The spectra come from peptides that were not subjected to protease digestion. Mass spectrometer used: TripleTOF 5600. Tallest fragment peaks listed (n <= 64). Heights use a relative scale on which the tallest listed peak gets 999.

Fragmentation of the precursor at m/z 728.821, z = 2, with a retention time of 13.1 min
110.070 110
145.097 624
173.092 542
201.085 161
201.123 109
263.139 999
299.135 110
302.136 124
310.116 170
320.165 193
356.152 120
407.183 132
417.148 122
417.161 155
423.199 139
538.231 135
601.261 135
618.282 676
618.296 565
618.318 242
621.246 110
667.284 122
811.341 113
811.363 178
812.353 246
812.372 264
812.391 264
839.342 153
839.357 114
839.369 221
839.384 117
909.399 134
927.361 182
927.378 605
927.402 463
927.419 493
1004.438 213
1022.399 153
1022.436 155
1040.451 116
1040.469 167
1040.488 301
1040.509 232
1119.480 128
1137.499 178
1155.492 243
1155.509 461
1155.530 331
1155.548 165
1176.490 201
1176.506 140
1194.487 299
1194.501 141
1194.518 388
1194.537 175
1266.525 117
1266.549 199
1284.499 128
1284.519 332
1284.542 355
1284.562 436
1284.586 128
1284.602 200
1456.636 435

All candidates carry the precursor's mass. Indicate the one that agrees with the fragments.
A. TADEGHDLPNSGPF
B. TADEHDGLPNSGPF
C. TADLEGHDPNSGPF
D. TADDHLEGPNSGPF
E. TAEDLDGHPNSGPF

Choice E (TAEDLDGHPNSGPF).

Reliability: 0.99
Fragment assignments: 263.139 (y2 +PF), 320.165 (y3 +G), 618.282 (y6 +PNS), 812.372 (y8 +GH), 927.402 (y9 +D), 1040.488 (y10 +L), 1155.509 (y11 +D), 1284.542 (y12 +E), 173.092 (b2 +TA), 302.136 (b3 +E), 417.161 (b4 +D), 839.357 (b8), 1137.499 (b11 +PNS), 1194.501 (b12 +G), 601.261 (y6-NH3), 909.399 (y9-H2O), 1266.549 (y12-H2O), 1119.480 (b11-H2O), 1176.490 (b12-H2O), 145.097 (a2), 811.363 (a8), 1456.636 (p), 299.135 (PNS internal), 310.116 (DGH internal), 423.199 (LDGH internal), 110.070 (Imm-H)